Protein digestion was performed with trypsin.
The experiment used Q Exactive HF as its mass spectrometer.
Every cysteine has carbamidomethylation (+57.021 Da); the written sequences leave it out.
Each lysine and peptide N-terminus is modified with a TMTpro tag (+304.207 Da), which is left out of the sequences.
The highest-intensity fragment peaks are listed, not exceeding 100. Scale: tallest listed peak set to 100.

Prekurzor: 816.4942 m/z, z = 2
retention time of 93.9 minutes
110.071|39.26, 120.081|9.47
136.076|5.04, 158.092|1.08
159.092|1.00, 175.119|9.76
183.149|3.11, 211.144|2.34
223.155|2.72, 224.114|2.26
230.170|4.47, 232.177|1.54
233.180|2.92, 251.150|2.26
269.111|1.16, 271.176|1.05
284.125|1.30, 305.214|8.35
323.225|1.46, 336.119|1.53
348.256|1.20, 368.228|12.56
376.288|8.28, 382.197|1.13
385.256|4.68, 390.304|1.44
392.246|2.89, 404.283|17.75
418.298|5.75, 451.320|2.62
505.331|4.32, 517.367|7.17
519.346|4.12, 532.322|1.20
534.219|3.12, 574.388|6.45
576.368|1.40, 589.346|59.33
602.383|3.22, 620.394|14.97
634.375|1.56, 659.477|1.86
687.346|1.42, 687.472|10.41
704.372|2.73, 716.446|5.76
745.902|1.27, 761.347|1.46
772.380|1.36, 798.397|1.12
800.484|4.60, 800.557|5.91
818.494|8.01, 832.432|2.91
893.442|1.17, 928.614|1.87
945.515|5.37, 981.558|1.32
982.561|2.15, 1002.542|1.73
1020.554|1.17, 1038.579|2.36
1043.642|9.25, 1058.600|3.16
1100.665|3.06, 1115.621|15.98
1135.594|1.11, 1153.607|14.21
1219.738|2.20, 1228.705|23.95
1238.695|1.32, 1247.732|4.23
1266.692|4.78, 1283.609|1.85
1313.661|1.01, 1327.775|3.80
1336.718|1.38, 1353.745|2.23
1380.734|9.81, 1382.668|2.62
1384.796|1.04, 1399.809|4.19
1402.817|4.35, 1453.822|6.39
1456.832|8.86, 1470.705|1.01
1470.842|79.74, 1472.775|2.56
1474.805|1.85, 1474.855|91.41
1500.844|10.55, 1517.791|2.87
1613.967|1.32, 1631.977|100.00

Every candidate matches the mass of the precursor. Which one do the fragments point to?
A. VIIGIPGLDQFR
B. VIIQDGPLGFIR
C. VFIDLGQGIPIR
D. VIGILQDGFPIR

Option D. b and y ions matched: 10 for A, 6 for B, 5 for C and 19 for D.

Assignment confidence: high, 99%
Fragment ions:
175.12: y1
385.26: y3
532.32: y4
589.35: y5
704.37: y6
832.43: y7
945.52: y8
1058.60: y9
1115.62: y10
1228.71: y11
404.28: b1
517.37: b2
574.39: b3
687.47: b4
800.56: b5
928.61: b6
1043.64: b7
1100.67: b8
1247.73: b9
158.09: y1-NH3
271.18: y2-NH3
368.23: y3-NH3
687.35: y6-NH3
376.29: a1
659.48: a4
1219.74: a9
1631.98: parent
120.08: F immonium
305.21: intact tag